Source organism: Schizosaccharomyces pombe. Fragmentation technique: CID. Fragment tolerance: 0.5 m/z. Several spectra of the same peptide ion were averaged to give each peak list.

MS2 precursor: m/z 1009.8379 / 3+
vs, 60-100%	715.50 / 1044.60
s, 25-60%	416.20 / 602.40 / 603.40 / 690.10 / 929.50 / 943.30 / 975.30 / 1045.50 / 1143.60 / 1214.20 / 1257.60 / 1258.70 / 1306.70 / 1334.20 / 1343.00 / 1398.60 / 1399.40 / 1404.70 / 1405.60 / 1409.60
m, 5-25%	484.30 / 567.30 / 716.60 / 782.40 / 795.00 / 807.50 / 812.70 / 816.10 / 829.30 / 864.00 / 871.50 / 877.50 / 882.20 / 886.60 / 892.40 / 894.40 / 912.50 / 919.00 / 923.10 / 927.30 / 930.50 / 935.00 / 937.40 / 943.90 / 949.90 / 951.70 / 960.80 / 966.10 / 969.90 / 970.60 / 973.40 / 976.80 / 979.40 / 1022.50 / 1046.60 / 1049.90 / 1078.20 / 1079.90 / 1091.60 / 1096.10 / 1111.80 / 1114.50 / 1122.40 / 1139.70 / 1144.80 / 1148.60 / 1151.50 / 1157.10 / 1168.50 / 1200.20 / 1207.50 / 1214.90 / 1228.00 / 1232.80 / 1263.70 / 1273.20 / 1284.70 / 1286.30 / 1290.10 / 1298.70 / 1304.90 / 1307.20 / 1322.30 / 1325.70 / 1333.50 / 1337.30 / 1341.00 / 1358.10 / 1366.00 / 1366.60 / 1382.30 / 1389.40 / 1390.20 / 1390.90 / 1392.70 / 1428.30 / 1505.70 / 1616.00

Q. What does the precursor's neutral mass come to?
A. Mass (neutral) 3026.492 Da, computed as (m/z − 1.00728) × 3.

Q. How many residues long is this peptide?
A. 27 residues.

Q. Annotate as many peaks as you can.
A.
mz,ion
416.20,y4
602.40,y5
603.40,y5 isotope
715.50,y6
716.60,y6 isotope
912.50,y8-NH3
929.50,y8
930.50,y8 isotope
943.30,b17++
1044.60,y9
1045.50,y9 isotope
1049.90,b19++
1091.60,b20-H2O++
1143.60,y10
1157.10,b21++
1257.60,y11
1258.70,y11 isotope
1263.70,b11 or y22-H2O++
1306.70,b23++
1337.30,y23++
1398.60,b25++
1404.70,y12
1405.60,y12 isotope
1409.60,y25++
1505.70,y13

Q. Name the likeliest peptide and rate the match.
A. LPSGELC(+57.02)IHQQDGSTFNVDTLLWAIGR, almost certain

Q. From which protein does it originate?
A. Glutathione reductase (pgr1, P78965), residues 249 to 275.

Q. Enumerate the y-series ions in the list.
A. y4, y5, y6, y8, y9, y10, y11, y12, y13, y23 and y25.